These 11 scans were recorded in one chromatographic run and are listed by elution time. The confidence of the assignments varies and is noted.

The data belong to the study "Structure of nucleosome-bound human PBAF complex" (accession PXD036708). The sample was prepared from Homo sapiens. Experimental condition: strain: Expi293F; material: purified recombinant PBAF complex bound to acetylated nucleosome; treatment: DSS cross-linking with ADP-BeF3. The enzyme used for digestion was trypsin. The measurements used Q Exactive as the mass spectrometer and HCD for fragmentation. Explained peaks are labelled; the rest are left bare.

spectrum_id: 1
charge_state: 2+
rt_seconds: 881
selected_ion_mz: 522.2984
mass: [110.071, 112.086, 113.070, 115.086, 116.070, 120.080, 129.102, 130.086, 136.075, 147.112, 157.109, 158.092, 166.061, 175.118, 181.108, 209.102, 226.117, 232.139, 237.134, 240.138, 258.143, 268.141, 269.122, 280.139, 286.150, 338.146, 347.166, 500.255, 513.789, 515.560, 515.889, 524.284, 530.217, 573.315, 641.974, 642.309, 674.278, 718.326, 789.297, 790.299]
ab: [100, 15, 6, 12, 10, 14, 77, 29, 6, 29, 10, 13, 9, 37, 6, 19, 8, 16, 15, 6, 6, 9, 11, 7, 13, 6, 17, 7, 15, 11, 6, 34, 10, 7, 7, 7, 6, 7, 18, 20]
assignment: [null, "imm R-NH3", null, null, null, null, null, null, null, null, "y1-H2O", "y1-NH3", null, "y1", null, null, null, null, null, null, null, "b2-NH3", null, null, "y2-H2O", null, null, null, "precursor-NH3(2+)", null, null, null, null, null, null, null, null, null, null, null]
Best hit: RQQLLTER
Confidence in the match: weak

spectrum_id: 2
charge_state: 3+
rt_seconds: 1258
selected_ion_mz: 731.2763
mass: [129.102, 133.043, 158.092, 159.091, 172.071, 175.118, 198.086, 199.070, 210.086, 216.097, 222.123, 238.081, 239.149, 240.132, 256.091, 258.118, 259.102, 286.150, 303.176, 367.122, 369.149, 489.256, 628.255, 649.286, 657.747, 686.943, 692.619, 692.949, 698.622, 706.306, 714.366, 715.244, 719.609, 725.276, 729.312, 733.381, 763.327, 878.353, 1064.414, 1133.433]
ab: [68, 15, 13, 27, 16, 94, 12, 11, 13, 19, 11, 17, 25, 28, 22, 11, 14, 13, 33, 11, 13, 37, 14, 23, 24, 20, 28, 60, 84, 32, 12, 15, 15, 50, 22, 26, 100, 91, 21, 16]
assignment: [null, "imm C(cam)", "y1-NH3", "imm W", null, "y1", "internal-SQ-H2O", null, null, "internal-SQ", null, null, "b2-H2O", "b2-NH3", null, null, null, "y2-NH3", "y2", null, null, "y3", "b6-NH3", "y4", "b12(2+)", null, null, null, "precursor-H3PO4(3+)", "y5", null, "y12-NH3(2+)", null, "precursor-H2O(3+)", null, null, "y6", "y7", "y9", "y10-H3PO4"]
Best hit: QKDGTDTSQS(+79.97)GEDGGC(+57.02)WQR
Confidence in the match: moderate
Lower-ranked matches: QKDGTDTS(+79.97)QSGEDGGC(+57.02)WQR, very weak
The peaks do not settle the modification site.
Source protein: Bromodomain-containing protein 7 (BRD7, Q9NPI1)

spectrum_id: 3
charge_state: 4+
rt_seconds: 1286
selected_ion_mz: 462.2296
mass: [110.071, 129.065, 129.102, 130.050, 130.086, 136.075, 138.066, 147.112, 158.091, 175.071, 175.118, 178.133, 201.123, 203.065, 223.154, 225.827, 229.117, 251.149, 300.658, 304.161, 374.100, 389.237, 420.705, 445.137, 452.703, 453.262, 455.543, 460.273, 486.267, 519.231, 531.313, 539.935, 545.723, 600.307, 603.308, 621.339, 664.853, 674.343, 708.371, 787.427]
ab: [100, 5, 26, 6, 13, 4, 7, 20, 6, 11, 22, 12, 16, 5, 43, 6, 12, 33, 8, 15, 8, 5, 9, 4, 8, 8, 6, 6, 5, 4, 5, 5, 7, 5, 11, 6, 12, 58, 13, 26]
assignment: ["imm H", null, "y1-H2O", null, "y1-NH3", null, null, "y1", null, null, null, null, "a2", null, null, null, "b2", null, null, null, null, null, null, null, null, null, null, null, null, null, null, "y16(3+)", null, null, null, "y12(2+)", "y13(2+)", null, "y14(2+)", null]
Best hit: VEDSSSN(-17.03)GQAHIHVVGVK
Confidence in the match: very weak
Lower-ranked matches: VEDSSSNGQ(-17.03)AHIHVVGVK, very weak
The peaks do not settle the modification site.

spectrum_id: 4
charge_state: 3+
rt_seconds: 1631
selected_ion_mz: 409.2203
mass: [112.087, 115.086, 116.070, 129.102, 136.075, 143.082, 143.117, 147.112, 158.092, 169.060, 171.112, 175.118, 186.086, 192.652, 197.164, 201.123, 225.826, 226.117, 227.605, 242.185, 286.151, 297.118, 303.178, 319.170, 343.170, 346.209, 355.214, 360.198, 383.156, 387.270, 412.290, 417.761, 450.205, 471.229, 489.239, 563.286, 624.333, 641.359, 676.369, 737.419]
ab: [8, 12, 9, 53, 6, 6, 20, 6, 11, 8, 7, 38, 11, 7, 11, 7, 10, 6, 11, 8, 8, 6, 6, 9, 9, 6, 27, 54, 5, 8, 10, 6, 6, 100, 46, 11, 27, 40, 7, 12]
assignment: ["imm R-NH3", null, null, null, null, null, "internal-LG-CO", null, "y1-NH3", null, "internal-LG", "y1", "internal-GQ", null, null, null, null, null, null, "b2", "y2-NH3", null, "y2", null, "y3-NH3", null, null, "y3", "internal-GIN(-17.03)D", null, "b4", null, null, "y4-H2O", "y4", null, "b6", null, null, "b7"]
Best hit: KLGIN(-17.03)DIEGQR
Confidence in the match: weak

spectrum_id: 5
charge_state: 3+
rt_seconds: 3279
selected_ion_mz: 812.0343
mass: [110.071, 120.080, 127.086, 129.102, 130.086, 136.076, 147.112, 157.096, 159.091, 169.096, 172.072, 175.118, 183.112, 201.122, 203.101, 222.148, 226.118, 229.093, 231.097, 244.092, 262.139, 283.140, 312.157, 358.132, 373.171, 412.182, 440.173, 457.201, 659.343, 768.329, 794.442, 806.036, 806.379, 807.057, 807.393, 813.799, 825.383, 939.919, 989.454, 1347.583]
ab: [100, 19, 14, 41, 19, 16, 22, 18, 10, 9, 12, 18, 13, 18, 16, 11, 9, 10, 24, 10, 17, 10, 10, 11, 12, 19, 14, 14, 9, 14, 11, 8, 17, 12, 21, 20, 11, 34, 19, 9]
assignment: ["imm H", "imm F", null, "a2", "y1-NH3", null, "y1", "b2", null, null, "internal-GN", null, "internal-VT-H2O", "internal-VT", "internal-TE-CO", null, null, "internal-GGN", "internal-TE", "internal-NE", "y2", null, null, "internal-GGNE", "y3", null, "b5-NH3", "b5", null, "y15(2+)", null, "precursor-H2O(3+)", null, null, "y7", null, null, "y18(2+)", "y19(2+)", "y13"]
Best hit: VGGNEVTELSTGSSGHDSSLFE(-18.01)DK
Confidence in the match: very weak
Lower-ranked matches: VGGNEVTELSTGSSGHDSSLFED(-18.01)K, very weak; VGGNEVTELSTGSSGHDS(-18.01)SLFEDK, very weak; VGGNEVTELSTGSSGHDSS(-18.01)LFEDK, very weak
The peaks do not settle the modification site.

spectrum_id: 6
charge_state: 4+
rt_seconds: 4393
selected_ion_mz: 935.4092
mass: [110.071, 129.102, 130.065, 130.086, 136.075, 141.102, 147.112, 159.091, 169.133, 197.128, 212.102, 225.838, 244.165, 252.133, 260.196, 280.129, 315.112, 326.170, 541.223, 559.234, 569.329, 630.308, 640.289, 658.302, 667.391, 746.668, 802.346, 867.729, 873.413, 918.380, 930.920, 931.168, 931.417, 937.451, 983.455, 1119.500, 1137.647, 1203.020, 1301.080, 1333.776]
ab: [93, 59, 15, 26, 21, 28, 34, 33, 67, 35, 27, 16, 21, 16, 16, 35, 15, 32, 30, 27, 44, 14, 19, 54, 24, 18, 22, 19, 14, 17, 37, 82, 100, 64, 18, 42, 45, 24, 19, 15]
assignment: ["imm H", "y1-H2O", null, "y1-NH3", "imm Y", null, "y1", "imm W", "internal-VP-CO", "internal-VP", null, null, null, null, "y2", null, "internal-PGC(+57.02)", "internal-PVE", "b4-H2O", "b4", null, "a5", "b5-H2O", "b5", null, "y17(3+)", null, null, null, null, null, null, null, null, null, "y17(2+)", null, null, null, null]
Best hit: EK(+57.02)EDVPVEMSNGEPGC(+57.02)HYFEQLHYNDMWLK
Confidence in the match: very weak
Lower-ranked matches: E(+57.02)KEDVPVEMSNGEPGC(+57.02)HYFEQLHYNDMWLK, very weak; EKE(+57.02)DVPVEMSNGEPGC(+57.02)HYFEQLHYNDMWLK, very weak; (+57.02)-EKEDVPVEMSNGEPGC(+57.02)HYFEQLHYNDMWLK, very weak
The peaks do not settle the modification site.

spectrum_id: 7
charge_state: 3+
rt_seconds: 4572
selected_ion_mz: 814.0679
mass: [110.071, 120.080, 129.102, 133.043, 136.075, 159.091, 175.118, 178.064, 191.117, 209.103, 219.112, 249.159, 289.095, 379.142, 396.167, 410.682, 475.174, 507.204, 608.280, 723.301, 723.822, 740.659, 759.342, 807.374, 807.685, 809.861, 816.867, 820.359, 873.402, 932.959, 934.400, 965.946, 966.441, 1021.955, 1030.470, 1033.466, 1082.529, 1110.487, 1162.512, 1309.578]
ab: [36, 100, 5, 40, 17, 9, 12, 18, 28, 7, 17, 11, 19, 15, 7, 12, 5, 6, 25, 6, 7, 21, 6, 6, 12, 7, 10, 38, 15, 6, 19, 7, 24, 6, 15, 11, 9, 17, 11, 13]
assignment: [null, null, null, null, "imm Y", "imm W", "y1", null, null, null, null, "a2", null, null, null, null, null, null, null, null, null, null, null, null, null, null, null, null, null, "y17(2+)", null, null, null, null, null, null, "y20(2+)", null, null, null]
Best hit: YIEGLSAESN(+0.98)SISKWDQTLAAR
Confidence in the match: very weak
Lower-ranked matches: YIEGLSAESNSISKWDQ(+0.98)TLAAR, very weak
The peaks do not settle the modification site.

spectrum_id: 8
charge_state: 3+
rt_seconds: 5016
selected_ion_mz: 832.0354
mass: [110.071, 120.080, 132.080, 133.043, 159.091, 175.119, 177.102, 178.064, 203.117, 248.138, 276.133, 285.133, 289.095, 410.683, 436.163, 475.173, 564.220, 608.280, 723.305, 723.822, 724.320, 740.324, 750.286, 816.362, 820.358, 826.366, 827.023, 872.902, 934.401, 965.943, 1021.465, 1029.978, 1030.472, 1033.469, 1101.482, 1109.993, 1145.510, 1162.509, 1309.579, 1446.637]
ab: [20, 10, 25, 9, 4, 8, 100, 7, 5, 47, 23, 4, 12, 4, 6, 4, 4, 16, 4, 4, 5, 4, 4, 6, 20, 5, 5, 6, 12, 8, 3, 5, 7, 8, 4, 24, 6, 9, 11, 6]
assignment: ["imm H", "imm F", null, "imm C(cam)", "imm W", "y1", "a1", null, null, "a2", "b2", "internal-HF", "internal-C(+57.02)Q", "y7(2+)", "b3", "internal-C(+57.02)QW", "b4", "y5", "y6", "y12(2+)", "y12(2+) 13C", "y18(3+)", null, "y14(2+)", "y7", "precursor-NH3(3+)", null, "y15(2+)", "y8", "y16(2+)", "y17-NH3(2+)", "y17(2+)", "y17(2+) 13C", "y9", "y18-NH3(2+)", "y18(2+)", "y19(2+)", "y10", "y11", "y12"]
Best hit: (+57.02)-FAC(+57.02)QWLNAHFEVNPDC(+57.02)SVSR
Confidence in the match: moderate

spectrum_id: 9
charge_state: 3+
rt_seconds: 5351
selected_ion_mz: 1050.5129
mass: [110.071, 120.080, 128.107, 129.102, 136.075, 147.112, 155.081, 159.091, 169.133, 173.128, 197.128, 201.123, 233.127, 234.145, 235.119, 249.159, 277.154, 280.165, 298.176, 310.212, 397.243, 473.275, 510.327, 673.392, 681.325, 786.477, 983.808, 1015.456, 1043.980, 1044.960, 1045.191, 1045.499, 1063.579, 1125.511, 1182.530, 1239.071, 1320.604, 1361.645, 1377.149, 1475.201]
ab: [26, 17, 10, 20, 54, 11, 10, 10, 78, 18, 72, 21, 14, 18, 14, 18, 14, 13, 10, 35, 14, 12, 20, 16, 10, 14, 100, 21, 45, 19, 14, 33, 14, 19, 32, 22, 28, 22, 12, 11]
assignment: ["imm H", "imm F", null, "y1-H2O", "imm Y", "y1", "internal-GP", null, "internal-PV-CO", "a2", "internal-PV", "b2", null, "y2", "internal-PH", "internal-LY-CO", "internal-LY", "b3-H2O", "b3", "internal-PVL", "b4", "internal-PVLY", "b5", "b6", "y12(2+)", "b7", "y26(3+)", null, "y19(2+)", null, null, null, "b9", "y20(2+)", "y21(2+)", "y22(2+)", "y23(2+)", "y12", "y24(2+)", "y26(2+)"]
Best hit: VTPVLYLNYGPYSSYAPHYD(-18.01)STFANISK
Confidence in the match: very weak
Lower-ranked matches: VTPVLYLNYGPYSSYAPHYDST(-18.01)FANISK, very weak; VTPVLYLNYGPYSSYAPHYDS(-18.01)TFANISK, very weak
The peaks do not settle the modification site.

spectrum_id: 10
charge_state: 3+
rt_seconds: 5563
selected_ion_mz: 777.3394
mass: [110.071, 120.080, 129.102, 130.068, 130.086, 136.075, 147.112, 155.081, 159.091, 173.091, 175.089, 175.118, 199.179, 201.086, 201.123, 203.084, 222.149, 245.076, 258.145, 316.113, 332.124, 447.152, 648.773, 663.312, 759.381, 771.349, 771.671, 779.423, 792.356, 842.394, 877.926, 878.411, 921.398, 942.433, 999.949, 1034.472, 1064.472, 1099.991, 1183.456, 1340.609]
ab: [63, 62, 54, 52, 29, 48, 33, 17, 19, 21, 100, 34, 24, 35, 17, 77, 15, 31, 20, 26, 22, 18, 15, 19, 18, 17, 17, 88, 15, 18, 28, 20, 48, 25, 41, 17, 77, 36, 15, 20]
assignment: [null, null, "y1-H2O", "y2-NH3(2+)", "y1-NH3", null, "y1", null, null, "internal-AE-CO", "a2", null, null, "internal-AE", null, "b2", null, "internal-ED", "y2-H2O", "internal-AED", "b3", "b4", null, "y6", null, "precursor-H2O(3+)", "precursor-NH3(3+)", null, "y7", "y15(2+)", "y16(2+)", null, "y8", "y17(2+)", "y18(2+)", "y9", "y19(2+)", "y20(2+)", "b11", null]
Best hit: MAEDEAETIGNLIEEC(+57.02)GGLEK and a sodium ion in place of a proton (+21.982 Da), position not fixed by the fragments
Confidence in the match: strong
Source protein: Importin subunit alpha-3 (KPNA4, O00629)

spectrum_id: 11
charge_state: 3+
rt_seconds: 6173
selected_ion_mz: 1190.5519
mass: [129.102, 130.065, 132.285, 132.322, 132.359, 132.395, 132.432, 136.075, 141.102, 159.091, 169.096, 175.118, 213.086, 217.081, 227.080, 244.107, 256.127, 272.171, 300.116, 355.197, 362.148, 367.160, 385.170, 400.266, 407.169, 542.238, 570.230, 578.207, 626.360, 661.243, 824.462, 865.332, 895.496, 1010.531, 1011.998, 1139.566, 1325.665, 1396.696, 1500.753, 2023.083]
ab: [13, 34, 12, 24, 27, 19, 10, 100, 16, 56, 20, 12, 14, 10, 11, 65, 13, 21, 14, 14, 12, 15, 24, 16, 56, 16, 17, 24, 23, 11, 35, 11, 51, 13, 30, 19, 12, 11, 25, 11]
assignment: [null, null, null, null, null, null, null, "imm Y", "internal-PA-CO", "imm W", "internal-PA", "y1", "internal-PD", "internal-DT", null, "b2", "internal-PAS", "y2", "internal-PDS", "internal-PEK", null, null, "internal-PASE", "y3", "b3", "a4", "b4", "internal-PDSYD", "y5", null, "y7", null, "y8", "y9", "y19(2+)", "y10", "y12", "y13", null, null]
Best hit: WGYYPDSYDTWIPASEIEASVEDAPTPEKPR
Confidence in the match: strong
Theoretical neutral mass: 3568.6311 Da | Cleavages seen: 14 of 30 | Source protein: SWI/SNF complex subunit SMARCC2 (SMARCC2, Q8TAQ2)